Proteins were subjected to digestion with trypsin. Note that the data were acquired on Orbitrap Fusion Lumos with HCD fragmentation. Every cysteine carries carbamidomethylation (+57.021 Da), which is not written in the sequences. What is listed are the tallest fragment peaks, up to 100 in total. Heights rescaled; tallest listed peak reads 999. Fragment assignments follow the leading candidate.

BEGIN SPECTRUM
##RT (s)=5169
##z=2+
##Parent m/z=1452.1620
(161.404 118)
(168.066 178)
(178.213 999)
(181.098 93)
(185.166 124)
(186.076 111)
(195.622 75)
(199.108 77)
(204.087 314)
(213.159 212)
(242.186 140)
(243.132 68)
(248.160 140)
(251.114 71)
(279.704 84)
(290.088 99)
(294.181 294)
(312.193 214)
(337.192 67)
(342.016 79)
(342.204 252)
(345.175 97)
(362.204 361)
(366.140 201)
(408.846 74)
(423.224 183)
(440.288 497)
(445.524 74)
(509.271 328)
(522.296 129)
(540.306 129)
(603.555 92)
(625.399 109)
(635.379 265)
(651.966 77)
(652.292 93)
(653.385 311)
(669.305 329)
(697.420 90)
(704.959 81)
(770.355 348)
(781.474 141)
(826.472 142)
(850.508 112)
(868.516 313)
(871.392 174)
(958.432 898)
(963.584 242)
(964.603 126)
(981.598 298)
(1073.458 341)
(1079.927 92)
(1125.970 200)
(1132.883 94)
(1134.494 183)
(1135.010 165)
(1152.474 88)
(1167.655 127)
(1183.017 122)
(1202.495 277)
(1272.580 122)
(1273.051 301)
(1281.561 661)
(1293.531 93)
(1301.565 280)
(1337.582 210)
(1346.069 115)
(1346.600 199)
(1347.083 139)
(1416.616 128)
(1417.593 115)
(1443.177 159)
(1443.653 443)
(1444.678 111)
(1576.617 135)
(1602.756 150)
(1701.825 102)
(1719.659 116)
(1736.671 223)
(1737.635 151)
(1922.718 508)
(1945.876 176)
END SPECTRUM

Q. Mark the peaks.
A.
248.160	y2 +TK
362.204	y3 +N
509.271	y4 +F
669.305	y5 +C
770.355	y6 +T
871.392	y7 +T
958.432	y8 +S
1073.458	y9 +D
1202.495	y10 +E
1301.565	y11 +V
1416.616	y12 +D
1576.617	y13 +C
1736.671	y14 +C
1922.718	y16 +GE
1125.970	y19++ +KSL
1281.561	y22++ +PTL
1346.069	y23++ +E
213.159	b2 +VL
342.204	b3 +E
540.306	b5 +PT
653.385	b6 +L
781.474	b7 +K
868.516	b8 +S
981.598	b9 +L
1167.655	b11 +GE
1602.756	b14 +CCD
1701.825	b15 +V
1945.876	b17 +ED
345.175	y3-NH3
1719.659	y14-NH3
1272.580	y22-H2O++
1273.051	y22-NH3++
1337.582	y23-NH3++
522.296	b5-H2O
635.379	b6-H2O
850.508	b8-H2O
963.584	b9-H2O
185.166	a2
1443.177	prec-H2O++
1443.653	prec-NH3++
181.098	internal PT-H2O
199.108	internal PT
242.186	internal LK
243.132	internal LE
294.181	internal PTL-H2O
312.193	internal PTL
440.288	internal PTLK

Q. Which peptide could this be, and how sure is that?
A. VLEPTLKSLGECCDVEDSTTCFNTK
Confidence in the match: 99%
Also possible: nothing close